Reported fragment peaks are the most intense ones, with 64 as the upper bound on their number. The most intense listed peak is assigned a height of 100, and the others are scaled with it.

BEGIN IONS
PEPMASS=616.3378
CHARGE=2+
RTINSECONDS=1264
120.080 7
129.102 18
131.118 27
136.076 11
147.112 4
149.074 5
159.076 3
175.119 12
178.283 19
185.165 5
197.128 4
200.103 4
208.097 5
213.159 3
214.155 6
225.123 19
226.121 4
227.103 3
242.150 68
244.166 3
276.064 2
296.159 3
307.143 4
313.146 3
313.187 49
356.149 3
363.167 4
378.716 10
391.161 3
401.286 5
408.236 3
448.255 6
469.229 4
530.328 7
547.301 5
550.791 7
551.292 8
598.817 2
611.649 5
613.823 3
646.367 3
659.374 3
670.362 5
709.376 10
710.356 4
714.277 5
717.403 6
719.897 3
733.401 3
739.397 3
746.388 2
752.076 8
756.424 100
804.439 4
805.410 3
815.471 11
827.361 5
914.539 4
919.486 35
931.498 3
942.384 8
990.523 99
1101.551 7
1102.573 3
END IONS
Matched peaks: {"175.12": "y1 +R", "401.29": "y3 +LL", "530.33": "y4 +E", "659.37": "y5 +E", "756.42": "y6 +P", "378.72": "y6++", "919.49": "y7 +Y", "990.52": "y8 +A", "242.15": "b2 +LQ", "313.19": "b3 +A", "739.40": "y6-NH3", "1101.55": "y9-NH3", "550.79": "y9-H2O++", "225.12": "b2-NH3", "296.16": "b3-NH3", "214.16": "a2", "200.10": "int QA", "227.10": "int PE", "363.17": "int QAY", "469.23": "int PEEL", "136.08": "imm Y", "551.29": "y9-H2O++ 13C"}
Proposed peptide: LQAYPEELLR, 99%
Monoisotopic mass: 1230.6608 Da | Precursor error: +0.2 ppm | Matched intensity: 66% | Bond coverage: 7 of 9 | Protein match: Cullin-9 (Cul9, Q80TT8) | Location: 18-27 | Precursor neutral mass: 1230.661 Da

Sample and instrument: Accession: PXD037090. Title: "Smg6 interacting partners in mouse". The sample under study is from Mus musculus. The study asks how the NMD endonuclease SMG6 acts in male germ cells and whether it links to the chromatoid body and the piRNA pathway. Testis lysates from adult mice were immunoprecipitated with anti-SMG6, anti-SMG7 or rabbit IgG control, and the bound proteins were identified by mass spectrometry. Recorded for this sample: material: chromatoid body from testis; genotype: control (Smg6 floxed, Ngn3-Cre negative); extract: DDX4 immunoprecipitation (chromatoid body isolation). Protease for the digest: trypsin. The mass spectrometer used was LTQ Orbitrap Elite, with HCD as the fragmentation method.